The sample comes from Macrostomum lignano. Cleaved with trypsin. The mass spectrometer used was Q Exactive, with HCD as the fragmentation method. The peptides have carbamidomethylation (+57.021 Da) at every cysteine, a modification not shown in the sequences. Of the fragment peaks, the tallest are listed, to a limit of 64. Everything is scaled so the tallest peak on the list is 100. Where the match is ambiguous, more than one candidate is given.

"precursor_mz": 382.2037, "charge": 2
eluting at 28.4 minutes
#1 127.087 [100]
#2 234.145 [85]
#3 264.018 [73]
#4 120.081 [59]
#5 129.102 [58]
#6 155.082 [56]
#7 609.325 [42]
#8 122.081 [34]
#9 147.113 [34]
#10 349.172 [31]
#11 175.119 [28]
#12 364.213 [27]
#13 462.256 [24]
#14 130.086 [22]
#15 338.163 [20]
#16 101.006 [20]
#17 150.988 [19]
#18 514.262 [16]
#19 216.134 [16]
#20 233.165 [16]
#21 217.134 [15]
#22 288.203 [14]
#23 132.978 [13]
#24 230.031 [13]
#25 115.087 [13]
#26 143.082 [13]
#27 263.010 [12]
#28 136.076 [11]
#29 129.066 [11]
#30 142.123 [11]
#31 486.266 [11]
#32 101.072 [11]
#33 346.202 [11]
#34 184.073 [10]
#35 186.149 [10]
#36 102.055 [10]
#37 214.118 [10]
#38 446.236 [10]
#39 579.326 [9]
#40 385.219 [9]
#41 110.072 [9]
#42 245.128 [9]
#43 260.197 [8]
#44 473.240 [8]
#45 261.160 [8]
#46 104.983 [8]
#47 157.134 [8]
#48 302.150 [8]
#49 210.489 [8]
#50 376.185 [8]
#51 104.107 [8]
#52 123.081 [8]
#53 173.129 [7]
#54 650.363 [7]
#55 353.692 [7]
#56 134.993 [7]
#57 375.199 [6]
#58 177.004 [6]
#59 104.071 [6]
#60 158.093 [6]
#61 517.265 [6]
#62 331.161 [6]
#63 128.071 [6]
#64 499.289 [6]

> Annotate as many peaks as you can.
immonium F at 120.081; a_2 at 127.087; y_1-H2O at 129.102; y_1-NH3 at 130.086; y_1 at 147.113; b_2 at 155.082; y_2-H2O at 216.134; int. PF-CO at 217.134; int. FL-CO at 233.165; y_2 at 234.145; int. PF at 245.128; int. FL at 261.160; b_3 at 302.150; y_3-H2O at 331.161; y_3 at 349.172; y_6^2 at 353.692; int. FLD at 376.185; y_4 at 462.256; int. PFLD at 473.240; y_5 at 609.325

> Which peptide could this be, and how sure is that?
GPFLDSK
Probability: 99%

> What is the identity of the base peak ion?
The ion a_2 gives the peak at m/z 127.087; it corresponds to the first 2 residues (GP), charge 1+, minus CO.